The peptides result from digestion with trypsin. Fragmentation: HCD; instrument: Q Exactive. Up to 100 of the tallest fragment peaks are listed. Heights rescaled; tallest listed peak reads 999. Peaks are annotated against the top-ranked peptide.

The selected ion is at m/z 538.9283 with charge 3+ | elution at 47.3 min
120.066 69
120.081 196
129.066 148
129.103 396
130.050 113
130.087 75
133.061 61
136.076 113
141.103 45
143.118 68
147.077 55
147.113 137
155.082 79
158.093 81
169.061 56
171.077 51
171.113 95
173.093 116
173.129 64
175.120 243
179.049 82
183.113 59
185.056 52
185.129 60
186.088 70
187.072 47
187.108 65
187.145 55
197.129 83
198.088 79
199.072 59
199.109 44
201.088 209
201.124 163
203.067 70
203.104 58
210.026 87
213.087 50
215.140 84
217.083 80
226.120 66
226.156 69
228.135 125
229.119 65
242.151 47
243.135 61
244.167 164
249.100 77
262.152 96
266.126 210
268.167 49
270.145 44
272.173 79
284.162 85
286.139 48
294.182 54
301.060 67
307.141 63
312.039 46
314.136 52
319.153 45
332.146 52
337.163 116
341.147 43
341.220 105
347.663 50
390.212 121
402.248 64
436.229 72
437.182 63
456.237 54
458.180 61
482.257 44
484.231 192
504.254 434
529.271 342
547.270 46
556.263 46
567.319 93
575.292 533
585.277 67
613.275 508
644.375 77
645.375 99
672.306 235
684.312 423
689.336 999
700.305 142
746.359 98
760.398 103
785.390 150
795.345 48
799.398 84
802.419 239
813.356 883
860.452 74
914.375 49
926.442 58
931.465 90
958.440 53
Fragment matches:
175.120  y1
262.152  y2
390.212  y3
504.254  y4
575.292  y5
689.336  y6
802.419  y7
931.465  y8
266.126  b2
337.163  b3
484.231  b4
613.275  b5
307.141  b5++
684.312  b6
813.356  b7
926.442  b8
556.263  b10++
158.093  y1-NH3
672.306  y6-NH3
785.390  y7-NH3
249.100  b2-NH3
319.153  b3-H2O
795.345  b7-H2O
456.237  a4
585.277  a5
173.093  EA-CO internal
186.088  NA internal
201.088  EA internal
215.140  EL-CO internal
228.135  LN internal
243.135  EL internal
120.081  imm(F)
Candidates, best first:
1. HQAFEAELNANQSR, probability 99%
Mods: none; Chemical formula: C67H103N23O24; Calculated monoisotopic mass: 1613.7546 Da; Precursor error: +5.2 ppm; Explained intensity: 55%; Cleavages seen: 12 of 13; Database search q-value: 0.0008